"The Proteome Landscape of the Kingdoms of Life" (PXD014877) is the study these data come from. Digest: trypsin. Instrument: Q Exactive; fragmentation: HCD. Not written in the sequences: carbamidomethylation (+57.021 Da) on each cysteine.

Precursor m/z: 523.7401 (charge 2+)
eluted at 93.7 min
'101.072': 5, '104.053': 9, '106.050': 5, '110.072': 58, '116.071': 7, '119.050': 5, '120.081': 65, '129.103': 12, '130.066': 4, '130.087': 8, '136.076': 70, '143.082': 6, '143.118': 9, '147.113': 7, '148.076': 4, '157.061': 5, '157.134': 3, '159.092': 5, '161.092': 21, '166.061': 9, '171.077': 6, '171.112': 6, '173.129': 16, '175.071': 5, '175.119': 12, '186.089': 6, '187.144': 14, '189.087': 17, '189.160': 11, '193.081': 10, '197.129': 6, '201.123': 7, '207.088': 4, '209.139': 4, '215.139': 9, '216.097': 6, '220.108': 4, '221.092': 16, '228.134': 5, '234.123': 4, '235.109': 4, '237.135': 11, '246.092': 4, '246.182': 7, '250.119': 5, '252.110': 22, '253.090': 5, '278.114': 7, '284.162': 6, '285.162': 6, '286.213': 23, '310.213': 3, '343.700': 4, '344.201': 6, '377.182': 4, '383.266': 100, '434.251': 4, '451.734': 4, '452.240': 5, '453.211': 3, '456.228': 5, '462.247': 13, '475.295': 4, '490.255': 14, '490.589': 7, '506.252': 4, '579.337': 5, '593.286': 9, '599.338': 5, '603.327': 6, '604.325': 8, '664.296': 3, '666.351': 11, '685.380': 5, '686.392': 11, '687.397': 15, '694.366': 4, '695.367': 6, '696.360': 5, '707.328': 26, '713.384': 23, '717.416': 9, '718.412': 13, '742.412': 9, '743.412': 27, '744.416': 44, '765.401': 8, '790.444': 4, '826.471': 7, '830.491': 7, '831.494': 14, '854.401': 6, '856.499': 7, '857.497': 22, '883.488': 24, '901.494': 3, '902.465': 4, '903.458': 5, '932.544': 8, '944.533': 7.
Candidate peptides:
* HNPLMNFSS - moderate
Observed mass: 1045.466 Da
Identified fragments: 104.053 -> M immonium, 106.050 -> y1, 110.072 -> H immonium, 120.081 -> F immonium, 175.071 -> y2-H2O, 193.081 -> y2, 252.110 -> b2, 434.251 -> a4, 456.228 -> NPLM internal, 462.247 -> b4, 593.286 -> b5, 707.328 -> b6, 854.401 -> b7